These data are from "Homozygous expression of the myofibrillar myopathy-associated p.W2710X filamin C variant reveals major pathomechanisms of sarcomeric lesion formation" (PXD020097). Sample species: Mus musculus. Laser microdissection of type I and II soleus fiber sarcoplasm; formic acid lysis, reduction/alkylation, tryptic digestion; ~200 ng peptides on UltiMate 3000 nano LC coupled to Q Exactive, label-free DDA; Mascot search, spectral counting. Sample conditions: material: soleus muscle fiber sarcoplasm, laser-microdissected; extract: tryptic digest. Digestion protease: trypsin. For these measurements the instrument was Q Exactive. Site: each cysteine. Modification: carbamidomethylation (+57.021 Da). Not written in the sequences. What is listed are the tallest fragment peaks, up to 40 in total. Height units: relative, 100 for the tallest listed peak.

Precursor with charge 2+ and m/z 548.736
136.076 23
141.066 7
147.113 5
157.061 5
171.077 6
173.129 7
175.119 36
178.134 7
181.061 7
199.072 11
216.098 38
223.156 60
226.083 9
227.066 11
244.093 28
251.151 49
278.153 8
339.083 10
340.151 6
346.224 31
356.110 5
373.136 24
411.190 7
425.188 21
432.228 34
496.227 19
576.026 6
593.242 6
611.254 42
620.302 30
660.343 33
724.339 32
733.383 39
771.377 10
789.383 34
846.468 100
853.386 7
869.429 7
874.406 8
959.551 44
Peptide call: NEELDAM[+15.9949]MK (90%) or NEELDAMM[+15.9949]K (10%)
The peaks do not settle the modification site.
Intensity explained: 41%; Precursor neutral mass: 1095.457 Da
Matched peaks under the best match: 147.113 y1, 216.098 a2, 226.083 b2-H2O, 227.066 b2-NH3, 244.093 b2, 278.153 y2, 356.110 b3-NH3, 373.136 b3, 425.188 y3, 432.228 y4-CH4SO, 496.227 y4, 593.242 y5-H2O, 611.254 y5, 660.343 y6-CH4SO, 724.339 y6, 789.383 y7-CH4SO, 853.386 y7
Likely interfering peptide: HLIIGVSSDR (2+, m/z 548.81): 175.119 y1, 251.151 b2, 620.302 y6, 733.383 y7, 846.468 y8, 959.551 y9